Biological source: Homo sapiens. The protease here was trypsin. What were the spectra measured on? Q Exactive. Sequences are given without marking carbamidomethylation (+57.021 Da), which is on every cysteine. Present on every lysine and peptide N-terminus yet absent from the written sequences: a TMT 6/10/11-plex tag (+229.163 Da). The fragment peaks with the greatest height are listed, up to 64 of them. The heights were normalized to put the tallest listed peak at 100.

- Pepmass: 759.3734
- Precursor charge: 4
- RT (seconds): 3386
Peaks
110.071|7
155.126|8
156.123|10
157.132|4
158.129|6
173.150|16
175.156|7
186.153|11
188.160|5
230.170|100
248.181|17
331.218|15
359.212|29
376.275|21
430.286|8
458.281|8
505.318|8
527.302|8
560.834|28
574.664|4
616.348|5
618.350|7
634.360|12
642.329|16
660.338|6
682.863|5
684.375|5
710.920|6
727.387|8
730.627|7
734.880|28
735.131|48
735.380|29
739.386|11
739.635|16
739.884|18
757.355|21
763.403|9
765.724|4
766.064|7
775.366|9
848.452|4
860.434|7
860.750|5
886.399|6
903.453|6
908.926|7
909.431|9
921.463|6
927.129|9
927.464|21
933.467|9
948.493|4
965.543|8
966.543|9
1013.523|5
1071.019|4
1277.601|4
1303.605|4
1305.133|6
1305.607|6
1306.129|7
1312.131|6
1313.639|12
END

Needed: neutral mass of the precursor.
By the relation M = (m/z − 1.00728) × 4, M is 3033.464 Da.

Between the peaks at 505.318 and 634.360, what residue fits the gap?
The two peaks differ by 129.042; this matches glutamate (E), residue mass 129.043.

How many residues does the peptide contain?
17 residues.

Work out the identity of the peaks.
- y1, 376.275
- y2, 505.318
- y3, 634.360
- y4, 763.403
- y5++, 560.834
- y6++, 618.350
- y7++, 682.863
- y8+++, 574.664
- y11+++, 684.375
- y12+++, 727.387
- y13+++, 765.724
- b1, 359.212
- b2, 458.281
- y3-H2O, 616.348
- b3-H3PO4, 527.302
- b4-H3PO4, 642.329
- b5-H3PO4, 757.355
- b6-H3PO4, 886.399
- b12-H3PO4++, 908.926
- a1, 331.218
- a2, 430.286
- p-H3PO4++++, 734.880
- intact tag, 230.170
- p-H3PO4++++ M+1, 735.131
- p-H3PO4++++ M+2, 735.380
- y13+++ M+1, 766.064
- b12-H3PO4++ M+1, 909.431

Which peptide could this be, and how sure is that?
1. EVS(+79.97)DDEAEEKEDKEEEK, 99%

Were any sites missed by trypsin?
Count: 2. Location: after K10 and K13.